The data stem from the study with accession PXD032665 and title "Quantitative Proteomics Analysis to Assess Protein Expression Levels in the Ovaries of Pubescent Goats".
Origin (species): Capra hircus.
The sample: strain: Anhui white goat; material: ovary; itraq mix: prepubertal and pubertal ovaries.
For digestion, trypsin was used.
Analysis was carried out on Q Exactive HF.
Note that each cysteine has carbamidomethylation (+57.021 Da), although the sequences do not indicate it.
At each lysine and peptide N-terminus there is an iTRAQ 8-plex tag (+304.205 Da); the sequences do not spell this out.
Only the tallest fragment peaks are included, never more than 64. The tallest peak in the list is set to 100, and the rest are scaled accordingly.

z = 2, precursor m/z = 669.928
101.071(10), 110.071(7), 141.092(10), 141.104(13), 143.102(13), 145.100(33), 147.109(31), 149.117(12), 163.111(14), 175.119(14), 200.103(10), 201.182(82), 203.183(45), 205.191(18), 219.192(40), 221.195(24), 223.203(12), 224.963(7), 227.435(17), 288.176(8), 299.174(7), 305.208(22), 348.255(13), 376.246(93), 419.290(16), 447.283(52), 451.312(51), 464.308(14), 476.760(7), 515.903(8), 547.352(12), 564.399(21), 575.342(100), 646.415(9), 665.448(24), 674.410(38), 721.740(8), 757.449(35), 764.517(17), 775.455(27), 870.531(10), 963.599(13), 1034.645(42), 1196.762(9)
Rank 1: AAQVTIK (prob. 50%); or AAQVTLK (prob. 50%)
Peak assignments, taking the likeliest candidate: 451.312 y1 | 564.399 y2 | 665.448 y3 | 764.517 y4 | 963.599 y6 | 376.246 b1 | 447.283 b2 | 575.342 b3 | 674.410 b4 | 775.455 b5 | 757.449 b5-H2O | 870.531 b6-H2O | 348.255 a1 | 419.290 a2 | 547.352 a3 | 646.415 a4 | 200.103 int AQ | 101.071 immonium Q | 305.208 intact tag